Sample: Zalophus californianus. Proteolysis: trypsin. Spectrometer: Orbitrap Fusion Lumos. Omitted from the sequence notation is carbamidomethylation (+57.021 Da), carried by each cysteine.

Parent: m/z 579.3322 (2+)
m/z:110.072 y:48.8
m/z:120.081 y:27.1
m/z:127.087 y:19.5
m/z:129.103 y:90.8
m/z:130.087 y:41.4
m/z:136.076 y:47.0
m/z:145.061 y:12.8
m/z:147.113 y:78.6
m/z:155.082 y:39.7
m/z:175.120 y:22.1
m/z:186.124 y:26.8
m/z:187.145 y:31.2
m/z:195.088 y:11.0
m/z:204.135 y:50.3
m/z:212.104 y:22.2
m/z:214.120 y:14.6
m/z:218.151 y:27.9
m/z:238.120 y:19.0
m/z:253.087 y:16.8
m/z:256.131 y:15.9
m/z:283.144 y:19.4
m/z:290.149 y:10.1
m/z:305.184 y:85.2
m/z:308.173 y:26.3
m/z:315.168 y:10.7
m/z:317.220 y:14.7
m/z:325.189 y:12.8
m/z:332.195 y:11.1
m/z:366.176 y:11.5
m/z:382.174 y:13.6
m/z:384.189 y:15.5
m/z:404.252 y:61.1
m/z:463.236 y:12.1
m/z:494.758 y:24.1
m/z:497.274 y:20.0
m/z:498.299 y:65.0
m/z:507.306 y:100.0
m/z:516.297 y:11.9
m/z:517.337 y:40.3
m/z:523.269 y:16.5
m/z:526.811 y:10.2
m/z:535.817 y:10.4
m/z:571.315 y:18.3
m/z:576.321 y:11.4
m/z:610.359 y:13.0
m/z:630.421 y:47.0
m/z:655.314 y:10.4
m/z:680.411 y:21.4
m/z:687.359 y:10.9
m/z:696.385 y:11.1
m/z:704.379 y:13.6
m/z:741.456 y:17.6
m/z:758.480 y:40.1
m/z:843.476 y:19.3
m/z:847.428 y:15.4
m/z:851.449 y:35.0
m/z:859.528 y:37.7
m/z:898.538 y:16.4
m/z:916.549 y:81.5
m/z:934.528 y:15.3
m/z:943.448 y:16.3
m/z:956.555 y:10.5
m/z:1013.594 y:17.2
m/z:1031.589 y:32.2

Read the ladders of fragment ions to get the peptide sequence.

Taking the precursor at m/z 579.3322 with its charge of 2+, we get a neutral mass of 1156.650 Da.

y-ion series, C-terminus onward, starting at 19.018 (water plus a proton):
y1 147.113: +128.095 = K
y2 218.151: +71.038 = A
y3 305.184: +87.033 = S
y4 404.252: +99.068 = V
y5 517.337: +113.085 = L/I
y6 630.421: +113.084 = L/I
y7 758.480: +128.059 = Q
y8 859.528: +101.048 = T
y9 916.549: +57.021 = G
y10 1013.594: +97.045 = P
From the last y ion up to MH+: 144.06 = a gap that may be G + S (this step gives no order)

These singly charged ions give only part of the sequence: <gap 144.06>PGTQLLVSAK. Mass does not tell L from I, so L stands for either.

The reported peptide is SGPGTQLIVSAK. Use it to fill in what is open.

The gap of 144.06 is SG, calculated 144.053.
The whole peptide comes to 1156.645 Da, against 1156.650 measured.

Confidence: very high
Peak labels: 127.087 is int(GP-CO), 129.103 is y1-H2O+, 130.087 is y1-NH3+, 145.061 is b2+, 147.113 is y1+, 155.082 is int(GP), 212.104 is int(GPG), 214.120 is a3+, 218.151 is y2+, 238.120 is int(PGT-H2O), 256.131 is int(PGT), 305.184 is y3+, 382.174 is b5-H2O+, 384.189 is int(PGTQ), 404.252 is y4+, 497.274 is int(PGTQL), 498.299 is y10-H2O++, 507.306 is y10++, 517.337 is y5+, 526.811 is y11-H2O++, 535.817 is y11++, 610.359 is int(PGTQLI), 630.421 is y6+, 741.456 is y7-NH3+, 758.480 is y7+, 859.528 is y8+, 898.538 is y9-H2O+, 916.549 is y9+, 1013.594 is y10+